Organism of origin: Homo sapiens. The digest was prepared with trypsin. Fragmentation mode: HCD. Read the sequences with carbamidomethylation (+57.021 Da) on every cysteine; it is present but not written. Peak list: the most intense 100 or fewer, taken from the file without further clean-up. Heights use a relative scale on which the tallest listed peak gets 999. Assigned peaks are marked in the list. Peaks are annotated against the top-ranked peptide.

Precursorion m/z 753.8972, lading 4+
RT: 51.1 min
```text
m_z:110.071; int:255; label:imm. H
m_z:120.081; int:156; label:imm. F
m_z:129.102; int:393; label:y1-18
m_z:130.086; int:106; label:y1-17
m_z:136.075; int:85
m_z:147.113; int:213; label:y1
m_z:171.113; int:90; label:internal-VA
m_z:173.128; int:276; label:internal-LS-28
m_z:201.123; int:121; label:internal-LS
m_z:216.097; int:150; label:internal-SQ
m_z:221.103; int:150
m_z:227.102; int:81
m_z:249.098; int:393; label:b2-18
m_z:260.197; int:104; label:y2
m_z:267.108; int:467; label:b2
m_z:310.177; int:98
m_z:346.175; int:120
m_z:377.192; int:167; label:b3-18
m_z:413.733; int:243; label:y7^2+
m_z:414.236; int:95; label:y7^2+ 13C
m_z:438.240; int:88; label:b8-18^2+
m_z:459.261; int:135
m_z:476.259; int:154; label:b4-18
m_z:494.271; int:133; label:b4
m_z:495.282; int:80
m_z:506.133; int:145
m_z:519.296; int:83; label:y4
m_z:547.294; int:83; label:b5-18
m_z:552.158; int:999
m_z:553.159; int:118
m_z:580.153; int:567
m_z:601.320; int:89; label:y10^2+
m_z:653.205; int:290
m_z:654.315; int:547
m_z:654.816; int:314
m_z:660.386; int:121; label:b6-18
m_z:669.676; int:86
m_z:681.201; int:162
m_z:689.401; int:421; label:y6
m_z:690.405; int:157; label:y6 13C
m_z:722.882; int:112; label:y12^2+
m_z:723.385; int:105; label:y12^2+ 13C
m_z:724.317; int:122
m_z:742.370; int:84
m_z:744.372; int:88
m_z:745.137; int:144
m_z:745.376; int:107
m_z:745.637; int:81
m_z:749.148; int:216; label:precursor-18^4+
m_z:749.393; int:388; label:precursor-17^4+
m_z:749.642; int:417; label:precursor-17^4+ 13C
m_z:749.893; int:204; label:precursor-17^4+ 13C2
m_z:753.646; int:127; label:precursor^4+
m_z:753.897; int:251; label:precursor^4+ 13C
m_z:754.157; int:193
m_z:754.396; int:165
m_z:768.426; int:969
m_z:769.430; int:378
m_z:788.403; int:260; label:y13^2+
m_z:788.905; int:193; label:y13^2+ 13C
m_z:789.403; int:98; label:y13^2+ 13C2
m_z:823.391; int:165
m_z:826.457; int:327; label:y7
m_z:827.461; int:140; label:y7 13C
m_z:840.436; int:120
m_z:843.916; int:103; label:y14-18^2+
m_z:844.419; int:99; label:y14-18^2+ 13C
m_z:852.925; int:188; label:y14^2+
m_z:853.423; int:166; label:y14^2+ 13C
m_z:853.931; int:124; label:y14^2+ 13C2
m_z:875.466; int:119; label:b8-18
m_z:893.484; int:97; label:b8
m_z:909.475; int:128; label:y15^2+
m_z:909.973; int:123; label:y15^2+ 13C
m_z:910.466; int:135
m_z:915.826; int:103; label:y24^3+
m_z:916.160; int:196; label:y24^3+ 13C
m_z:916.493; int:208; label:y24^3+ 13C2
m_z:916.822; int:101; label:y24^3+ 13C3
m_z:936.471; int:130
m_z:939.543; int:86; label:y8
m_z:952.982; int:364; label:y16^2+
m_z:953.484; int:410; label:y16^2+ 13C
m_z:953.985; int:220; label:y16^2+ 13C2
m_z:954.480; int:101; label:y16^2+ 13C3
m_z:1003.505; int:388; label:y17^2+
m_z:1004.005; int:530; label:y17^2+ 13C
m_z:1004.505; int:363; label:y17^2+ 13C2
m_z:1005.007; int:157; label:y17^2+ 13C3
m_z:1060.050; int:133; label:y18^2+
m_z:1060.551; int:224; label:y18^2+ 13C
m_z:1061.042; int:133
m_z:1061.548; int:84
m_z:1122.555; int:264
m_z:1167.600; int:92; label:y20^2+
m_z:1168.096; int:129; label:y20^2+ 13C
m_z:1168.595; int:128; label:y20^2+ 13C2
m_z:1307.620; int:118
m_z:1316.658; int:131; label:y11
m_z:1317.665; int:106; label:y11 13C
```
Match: EHKVALSQLTSLEMKDDFLHGLQMLK as its M+1 isotope
Certainty: 90%
PTMs: none | Calculated mass: 3010.5620 Da | Bond coverage: 18 of 25 | Species: Homo sapiens | Neutral mass: 3011.560 Da (M+1 peak)